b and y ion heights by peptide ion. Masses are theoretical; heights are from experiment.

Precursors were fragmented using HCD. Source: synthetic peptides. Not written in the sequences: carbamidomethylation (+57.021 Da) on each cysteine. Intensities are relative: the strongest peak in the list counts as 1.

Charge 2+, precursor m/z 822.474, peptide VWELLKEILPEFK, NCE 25
{147.113, 0.090} <y1>
{286.155, 0.190} <b2>
{294.181, 0.430} <y2>
{415.198, 0.320} <b3>
{423.224, 0.020} <y3>
{520.277, 1.000} <y4>
{528.282, 0.260} <b4>
{615.379, 0.070} <y10(2+)>
{633.361, 0.170} <y5>
{641.366, 0.250} <b5>
{679.900, 0.240} <y11(2+)>
{746.445, 0.130} <y6>
{769.461, 0.030} <b6>
{772.940, 0.200} <y12(2+)>
{875.487, 0.340} <y7>
{898.503, 0.120} <b7>
{1003.582, 0.440} <y8>
{1011.587, 0.240} <b8>
{1116.666, 0.230} <y9>
{1124.671, 0.690} <b9>
{1229.750, 0.130} <y10>
{1350.767, 0.210} <b11>
{1358.793, 0.110} <y11>
{1497.835, 0.030} <b12>

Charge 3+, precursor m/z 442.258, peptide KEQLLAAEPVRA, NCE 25
{221.642, 0.210} <y4(2+)>
{246.156, 0.040} <y2>
{306.689, 0.050} <b5(2+)>
{321.682, 0.010} <y6(2+)>
{342.208, 0.070} <b6(2+)>
{345.224, 0.020} <y3>
{377.727, 0.030} <b7(2+)>
{386.203, 0.030} <b3>
{442.277, 1.000} <y4>
{499.287, 0.170} <b4>
{571.320, 0.150} <y5>
{612.372, 0.160} <b5>
{642.357, 0.120} <y6>
{683.409, 0.250} <b6>
{713.394, 0.100} <y7>
{754.446, 0.200} <b7>
{883.488, 0.040} <b8>

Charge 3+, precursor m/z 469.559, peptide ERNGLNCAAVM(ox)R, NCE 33
{175.119, 0.292} <y1>
{211.115, 0.067} <y3(2+)>
{246.634, 0.034} <y4(2+)>
{286.151, 0.045} <b2>
{322.154, 0.236} <y2>
{342.675, 0.090} <b6(2+)>
{400.194, 0.045} <b3>
{421.223, 0.449} <y3>
{422.690, 0.124} <b7(2+)>
{457.215, 0.236} <b4>
{492.260, 1.000} <y4>
{563.297, 0.461} <y5>
{570.299, 0.506} <b5>
{639.314, 0.034} <y11(2+)>
{684.342, 0.483} <b6>
{723.328, 0.146} <y6>
{837.371, 0.034} <y7>
{844.373, 0.101} <b7>
{915.410, 0.045} <b8>

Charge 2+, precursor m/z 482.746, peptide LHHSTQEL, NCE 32
{132.102, 0.891} <y1>
{251.150, 0.562} <b2>
{261.145, 0.219} <y2>
{352.677, 0.359} <b6(2+)>
{388.209, 1.000} <b3>
{417.199, 0.609} <b7(2+)>
{475.241, 0.312} <b4>
{576.289, 0.375} <b5>
{704.347, 0.406} <b6>
{833.390, 0.453} <b7>

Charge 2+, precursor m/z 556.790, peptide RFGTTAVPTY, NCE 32
{182.081, 0.220} <y1>
{283.129, 0.230} <y2>
{317.669, 0.010} <b6(2+)>
{380.182, 0.510} <y3>
{415.730, 0.010} <b8(2+)>
{563.294, 0.040} <b5>
{634.331, 0.330} <b6>
{733.399, 1.000} <b7>
{931.500, 0.060} <b9>

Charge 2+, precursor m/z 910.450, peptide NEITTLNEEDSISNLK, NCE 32
{147.113, 0.060} <y1>
{244.093, 1.000} <b2>
{260.197, 0.070} <y2>
{357.177, 0.420} <b3>
{374.240, 0.080} <y3>
{453.232, 0.010} <y8(2+)>
{458.225, 0.100} <b4>
{461.272, 0.340} <y4>
{559.272, 0.050} <b5>
{574.356, 0.060} <y5>
{661.388, 0.170} <y6>
{776.415, 0.130} <y7>
{905.457, 0.160} <y8>
{1034.500, 0.120} <y9>
{1148.543, 0.340} <y10>
{1159.511, 0.020} <b10>
{1261.627, 0.160} <y11>
{1362.675, 0.170} <y12>
{1446.659, 0.030} <b13>
{1463.722, 0.250} <y13>
{1576.807, 0.060} <y14>

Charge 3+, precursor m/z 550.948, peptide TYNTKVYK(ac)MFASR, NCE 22
{240.632, 0.020} <y4(2+)>
{265.118, 0.120} <b2>
{333.188, 0.040} <y3>
{472.737, 0.020} <y7(2+)>
{480.257, 0.100} <y4>
{520.774, 0.050} <b8(2+)>
{586.318, 0.050} <y9(2+)>
{611.297, 0.100} <y5>
{636.842, 0.100} <y10(2+)>
{693.864, 1.000} <y11(2+)>
{775.395, 0.070} <y12(2+)>
{781.403, 0.020} <y6>
{944.466, 0.020} <y7>
{1040.541, 0.010} <b8>
{1043.534, 0.010} <y8>

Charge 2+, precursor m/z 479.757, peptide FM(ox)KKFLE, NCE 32
{148.060, 0.830} <y1>
{261.145, 0.240} <y2>
{295.111, 0.200} <b2>
{349.688, 0.080} <b5(2+)>
{406.223, 0.700} <y6(2+)>
{408.213, 0.070} <y3>
{423.206, 0.060} <b3>
{536.308, 0.330} <y4>
{551.301, 0.150} <b4>
{664.403, 1.000} <y5>
{698.369, 0.200} <b5>
{811.438, 0.220} <y6>

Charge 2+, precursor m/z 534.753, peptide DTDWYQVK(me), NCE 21
{161.128, 0.160} <y1>
{217.082, 0.510} <b2>
{260.197, 0.120} <y2>
{332.109, 0.220} <b3>
{369.203, 0.040} <y5(2+)>
{388.255, 0.190} <y3>
{426.716, 0.120} <y6(2+)>
{477.240, 0.080} <y7(2+)>
{518.188, 0.130} <b4>
{551.319, 0.730} <y4>
{681.251, 0.050} <b5>
{737.398, 0.510} <y5>
{809.310, 0.030} <b6>
{852.425, 1.000} <y6>
{908.378, 0.050} <b7>

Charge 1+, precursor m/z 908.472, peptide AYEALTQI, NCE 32
{235.108, 0.630} <b2>
{260.160, 0.160} <y2>
{361.208, 0.160} <y3>
{364.150, 1.000} <b3>
{435.187, 0.710} <b4>
{474.292, 0.020} <y4>
{548.271, 0.150} <b5>
{649.319, 0.090} <b6>
{777.378, 0.040} <b7>

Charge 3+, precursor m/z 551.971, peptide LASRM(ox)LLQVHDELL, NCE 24
{132.102, 0.440} <y1>
{185.128, 0.060} <b2>
{245.186, 0.060} <y2>
{344.694, 0.040} <b6(2+)>
{401.236, 0.050} <b7(2+)>
{465.266, 0.020} <b8(2+)>
{575.297, 0.010} <b5>
{583.329, 0.050} <b10(2+)>
{626.314, 0.020} <y5>
{640.843, 0.090} <b11(2+)>
{688.381, 0.060} <b6>
{691.877, 0.050} <y11(2+)>
{705.364, 1.000} <b12(2+)>
{725.383, 0.030} <y6>
{735.393, 0.130} <y12(2+)>
{761.906, 0.970} <b13(2+)>
{770.911, 0.080} <y13(2+)>
{801.465, 0.030} <b7>
{853.441, 0.060} <y7>
{929.524, 0.010} <b8>
{1028.592, 0.030} <b9>